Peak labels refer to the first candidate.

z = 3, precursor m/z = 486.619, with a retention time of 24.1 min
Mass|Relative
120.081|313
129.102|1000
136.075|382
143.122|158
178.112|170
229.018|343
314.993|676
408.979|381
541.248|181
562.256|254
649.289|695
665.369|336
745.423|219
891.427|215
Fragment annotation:
y5 562.256
y6 +S 649.289
y8 +NK 891.427
y12++ 665.369
Peptide call: KLVLINKSGNRSE
Assignment confidence: probable
Modified residues: none | Chemical formula: C62H112N20O20 | Explained intensity: 28% | Bonds covered: 4 of 12 | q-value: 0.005 | Protein: Catenin delta-1 (CTNND1, O60716) | Organism: Homo sapiens | Precursor neutral mass: 1456.835 Da | Residues whose order the peaks leave open: L2-I5, N6-K7, G9-E13

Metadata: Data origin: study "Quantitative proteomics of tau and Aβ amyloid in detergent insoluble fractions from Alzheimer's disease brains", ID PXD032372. The sample derives from Homo sapiens. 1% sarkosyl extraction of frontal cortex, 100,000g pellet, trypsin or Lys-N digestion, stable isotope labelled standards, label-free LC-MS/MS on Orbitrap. Recorded for this sample: material: frontal cortex; clinical group: Alzheimer's disease. The enzyme used for digestion was Lys-N. Peptides were fragmented with HCD and the spectra were recorded on Orbitrap Eclipse.